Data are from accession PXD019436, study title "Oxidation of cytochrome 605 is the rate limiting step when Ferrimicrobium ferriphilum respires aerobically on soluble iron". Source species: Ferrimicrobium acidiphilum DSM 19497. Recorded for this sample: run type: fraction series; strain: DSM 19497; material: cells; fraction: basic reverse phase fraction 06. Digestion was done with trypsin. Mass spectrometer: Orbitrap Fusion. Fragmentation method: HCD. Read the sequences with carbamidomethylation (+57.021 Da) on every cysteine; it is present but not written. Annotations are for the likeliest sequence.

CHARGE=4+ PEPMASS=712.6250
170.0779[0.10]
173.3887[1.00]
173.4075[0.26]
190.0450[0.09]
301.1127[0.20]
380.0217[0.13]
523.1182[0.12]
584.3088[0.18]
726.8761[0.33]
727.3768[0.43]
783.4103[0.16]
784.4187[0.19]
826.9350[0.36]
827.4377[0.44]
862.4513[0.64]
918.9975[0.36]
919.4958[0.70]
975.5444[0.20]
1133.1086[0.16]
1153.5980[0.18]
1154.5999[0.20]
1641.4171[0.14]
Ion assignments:
1153.5980: y9
726.8761: y12²⁺ +GQ(deam)I
783.4103: y13²⁺ +I
826.9350: y14²⁺ +S
862.4513: y15²⁺ +A
918.9975: y16²⁺ +L
975.5444: y17²⁺ +L
301.1127: b3 +AND
584.3088: b6 +VAI
727.3768: y12²⁺ 13C
827.4377: y14²⁺ 13C
919.4958: y16²⁺ 13C
1154.5999: y9 13C
Interpretation: ANDVAIADQLLASIGQ(deam)ISDIFWETKK 85%
Mods: deamidation on Q16; Formula: C128H203N31O42; Share of listed intensity explained: 67%; Protein's organism: Ferrimicrobium acidiphilum; Stretches of unproven order: A1-D3, V4-I6, A7-Q9, G15-I17, S18-K26